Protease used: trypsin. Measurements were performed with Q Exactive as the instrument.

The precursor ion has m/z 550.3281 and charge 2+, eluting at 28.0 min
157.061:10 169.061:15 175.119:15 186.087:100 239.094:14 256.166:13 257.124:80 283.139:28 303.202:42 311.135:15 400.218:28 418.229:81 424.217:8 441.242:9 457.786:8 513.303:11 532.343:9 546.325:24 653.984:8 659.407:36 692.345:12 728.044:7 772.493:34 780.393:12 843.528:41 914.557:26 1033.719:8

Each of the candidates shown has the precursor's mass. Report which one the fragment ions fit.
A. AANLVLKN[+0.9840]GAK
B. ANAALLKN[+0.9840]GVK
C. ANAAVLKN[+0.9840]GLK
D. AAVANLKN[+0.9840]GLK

B
b and y ions that find a matching peak: 2 for A, 11 for B, 6 for C and 0 for D.

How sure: near certain, 99%
Identified fragments: 303.20: y_3; 418.23: y_4; 546.33: y_5; 659.41: y_6; 772.49: y_7; 843.53: y_8; 914.56: y_9; 457.79: y_9^2+; 186.09: b_2; 257.12: b_3; 441.24: b_5; 400.22: y_4-H2O; 169.06: b_2-NH3; 311.14: b_4-NH3; 424.22: b_5-NH3; 256.17: internal-AAL